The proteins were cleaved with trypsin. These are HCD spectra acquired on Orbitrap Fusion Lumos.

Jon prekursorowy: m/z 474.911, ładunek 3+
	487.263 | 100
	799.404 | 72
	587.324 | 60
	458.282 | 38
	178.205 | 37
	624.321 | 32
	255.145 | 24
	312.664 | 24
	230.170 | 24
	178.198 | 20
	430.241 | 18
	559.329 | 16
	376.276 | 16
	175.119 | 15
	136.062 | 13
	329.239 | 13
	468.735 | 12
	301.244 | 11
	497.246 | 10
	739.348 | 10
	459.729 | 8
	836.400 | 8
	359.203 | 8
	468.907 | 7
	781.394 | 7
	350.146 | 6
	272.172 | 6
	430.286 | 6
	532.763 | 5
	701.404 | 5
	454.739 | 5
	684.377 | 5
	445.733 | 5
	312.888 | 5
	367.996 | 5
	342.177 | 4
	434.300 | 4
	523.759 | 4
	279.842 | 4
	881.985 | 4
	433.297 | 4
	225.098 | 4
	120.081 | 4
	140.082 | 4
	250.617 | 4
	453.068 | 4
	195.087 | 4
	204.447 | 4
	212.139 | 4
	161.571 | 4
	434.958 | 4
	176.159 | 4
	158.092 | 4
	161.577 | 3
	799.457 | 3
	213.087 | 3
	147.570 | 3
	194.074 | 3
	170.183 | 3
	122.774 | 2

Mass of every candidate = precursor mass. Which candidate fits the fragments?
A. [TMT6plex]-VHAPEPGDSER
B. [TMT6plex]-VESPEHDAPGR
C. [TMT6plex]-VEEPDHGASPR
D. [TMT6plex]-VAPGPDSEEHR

C, i.e. [TMT6plex]-VEEPDHGASPR.

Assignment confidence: very high
Fragment assignments:
158.092  y1-NH3
175.119  y1
195.087  internal-HG
213.087  internal-PD
230.170  intact tag
255.145  y2-NH3
272.172  y2
301.244  a1
312.664  y6(2+)
329.239  b1
342.177  y3-NH3
350.146  internal-PDH
359.203  y3
430.241  y4
430.286  a2
458.282  b2
459.729  b6-H2O(2+)
468.735  b6(2+)
468.907  prec-H2O(3+)
487.263  y5
497.246  b7(2+)
523.759  b8-H2O(2+)
532.763  b8(2+)
559.329  a3
587.324  b3
624.321  y6
684.377  b4
739.348  y7
781.394  b5-H2O
799.404  b5
836.400  y8